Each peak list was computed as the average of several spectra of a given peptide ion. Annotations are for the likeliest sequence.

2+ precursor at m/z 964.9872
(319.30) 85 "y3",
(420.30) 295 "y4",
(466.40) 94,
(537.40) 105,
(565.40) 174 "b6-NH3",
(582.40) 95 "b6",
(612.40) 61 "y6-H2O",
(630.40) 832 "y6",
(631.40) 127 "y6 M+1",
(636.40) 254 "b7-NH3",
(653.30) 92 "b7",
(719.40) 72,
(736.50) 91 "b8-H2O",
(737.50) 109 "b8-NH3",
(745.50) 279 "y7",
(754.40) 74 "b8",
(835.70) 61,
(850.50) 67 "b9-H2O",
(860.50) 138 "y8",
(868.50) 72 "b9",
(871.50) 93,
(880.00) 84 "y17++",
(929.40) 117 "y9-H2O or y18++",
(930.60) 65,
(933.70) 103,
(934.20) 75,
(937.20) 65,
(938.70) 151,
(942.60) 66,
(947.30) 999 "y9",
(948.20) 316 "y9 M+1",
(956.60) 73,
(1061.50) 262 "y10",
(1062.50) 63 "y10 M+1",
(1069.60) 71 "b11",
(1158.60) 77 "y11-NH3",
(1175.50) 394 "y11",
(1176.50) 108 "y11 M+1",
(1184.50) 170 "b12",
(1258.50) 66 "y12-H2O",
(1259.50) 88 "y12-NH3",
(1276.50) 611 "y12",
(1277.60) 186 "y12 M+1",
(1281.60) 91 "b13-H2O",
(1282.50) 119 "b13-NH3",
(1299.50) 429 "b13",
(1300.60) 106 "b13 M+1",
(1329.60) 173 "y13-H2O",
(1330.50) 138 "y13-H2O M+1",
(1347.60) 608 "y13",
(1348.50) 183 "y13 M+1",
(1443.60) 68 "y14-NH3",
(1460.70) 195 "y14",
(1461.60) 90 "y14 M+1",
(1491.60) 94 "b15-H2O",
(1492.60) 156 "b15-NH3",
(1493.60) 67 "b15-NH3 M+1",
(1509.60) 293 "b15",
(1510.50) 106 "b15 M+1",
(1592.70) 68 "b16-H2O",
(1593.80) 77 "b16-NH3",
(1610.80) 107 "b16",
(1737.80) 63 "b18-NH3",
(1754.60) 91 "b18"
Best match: AVANLLATNNSDDPITGSR
Reliability: almost certain
Mods: none; Chemical formula: C79H133N25O31; Calculated monoisotopic mass: 1927.9599 Da; Source protein: Probable metalloprotease arx1 (arx1, O60180)

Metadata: The analysed material came from Schizosaccharomyces pombe. Fragmentation: CID. MS2 resolution: low (0.5 m/z tolerance).